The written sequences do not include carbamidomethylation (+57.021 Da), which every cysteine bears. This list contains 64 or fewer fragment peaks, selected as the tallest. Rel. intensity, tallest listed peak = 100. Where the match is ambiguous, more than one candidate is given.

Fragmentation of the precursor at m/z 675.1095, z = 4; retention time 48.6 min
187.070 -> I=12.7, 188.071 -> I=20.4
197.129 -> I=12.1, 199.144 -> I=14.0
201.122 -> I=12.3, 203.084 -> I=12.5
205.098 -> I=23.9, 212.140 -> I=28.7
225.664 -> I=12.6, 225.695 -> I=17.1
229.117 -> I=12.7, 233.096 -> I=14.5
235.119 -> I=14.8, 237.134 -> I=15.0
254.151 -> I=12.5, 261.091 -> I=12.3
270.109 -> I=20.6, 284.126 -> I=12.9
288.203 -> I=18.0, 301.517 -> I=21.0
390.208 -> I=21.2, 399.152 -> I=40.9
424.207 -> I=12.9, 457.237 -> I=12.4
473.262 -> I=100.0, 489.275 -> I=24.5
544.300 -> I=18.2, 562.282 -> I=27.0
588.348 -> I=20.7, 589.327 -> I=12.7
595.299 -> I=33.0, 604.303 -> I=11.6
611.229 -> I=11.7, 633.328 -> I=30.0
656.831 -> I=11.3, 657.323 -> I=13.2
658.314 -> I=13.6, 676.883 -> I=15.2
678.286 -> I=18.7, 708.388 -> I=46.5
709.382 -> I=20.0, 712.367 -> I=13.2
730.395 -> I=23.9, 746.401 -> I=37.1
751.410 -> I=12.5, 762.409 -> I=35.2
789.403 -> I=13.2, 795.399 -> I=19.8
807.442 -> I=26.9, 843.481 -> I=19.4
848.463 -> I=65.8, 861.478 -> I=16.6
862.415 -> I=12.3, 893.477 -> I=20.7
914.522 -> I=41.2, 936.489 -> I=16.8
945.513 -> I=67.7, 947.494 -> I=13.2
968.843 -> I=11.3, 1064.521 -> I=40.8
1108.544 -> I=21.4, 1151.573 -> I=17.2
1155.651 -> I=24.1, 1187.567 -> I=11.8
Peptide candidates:
1. LGHHVSVLAPADDETPLPPYVVSAGR (0.90)
Mods: none
Chemical formula: C121H189N33O37
Calculated mass: 2696.3922 Da
Matched intensity: 36%
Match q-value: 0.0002
Measured neutral mass: 2696.409 Da
Stretches of unproven order: L1-V5, S6-V7, P10-D13, E14-T15, P16-L17, S23-R26
Ion assignments:
  390.208 y4
  489.275 y5 +V
  588.348 y6 +V
  751.410 y7 +Y
  848.463 y8 +P
  945.513 y9 +P
  473.262 y9^2+
  1155.651 y11 +PL
  544.300 b5
  730.395 b7 +SV
  843.481 b8 +L
  914.522 b9 +A
  656.831 b13^2+
  284.126 internal PAD
  399.152 internal PADD

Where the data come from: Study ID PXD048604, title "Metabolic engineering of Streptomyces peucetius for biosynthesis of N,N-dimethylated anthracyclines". Origin (species): Streptomyces peucetius subsp. caesius. Enzyme: trypsin. The fragmentation method was HCD, and the measurements were made on Q Exactive HF.